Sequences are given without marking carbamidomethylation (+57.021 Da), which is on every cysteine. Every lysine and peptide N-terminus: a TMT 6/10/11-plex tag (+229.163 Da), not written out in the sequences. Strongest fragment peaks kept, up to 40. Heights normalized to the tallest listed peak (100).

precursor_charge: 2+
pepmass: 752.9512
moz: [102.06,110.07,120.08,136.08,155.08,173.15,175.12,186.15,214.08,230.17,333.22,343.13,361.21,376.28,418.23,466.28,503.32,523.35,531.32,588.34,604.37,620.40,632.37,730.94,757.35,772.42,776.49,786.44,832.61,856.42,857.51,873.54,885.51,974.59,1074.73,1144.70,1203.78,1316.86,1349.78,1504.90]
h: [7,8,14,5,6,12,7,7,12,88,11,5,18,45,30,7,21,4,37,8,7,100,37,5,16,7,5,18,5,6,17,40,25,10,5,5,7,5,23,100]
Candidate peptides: {"MGITPGVPFK": "very strong"}
Mods: only the fixed ones
Elemental formula: C65[13C]8H119N13[15N]2O16S
Error: -0.7 ppm
Intensity explained: 80%
Bond coverage: 9 of 9
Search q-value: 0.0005
Protein: DUF1254 domain-containing protein (H16_B1582, Q0K0V5)
Location: 269-278
Organism: Cupriavidus necator
Observed mass: 1503.888 Da
Interpreted peaks: 120.08 immonium F; 155.08 internal-PG; 230.17 tag ion; 333.22 a1; 361.21 b1; 376.28 y1; 418.23 b2; 503.32 a3; 523.35 y2; 531.32 b3; 604.37 a4; 620.40 y3; 632.37 b4; 776.49 y5; 786.44 b6; 857.51 a7; 873.54 y6; 885.51 b7; 974.59 y7; 1144.70 y9; 1504.90 parent

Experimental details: The sample was sourced from Cupriavidus necator H16. Sample details: strain: H16; material: cells. Digestion: trypsin. Analysis was carried out on Q Exactive. Peaks come from MaxQuant's processed lists, in which most multiply charged fragments are given as 1+.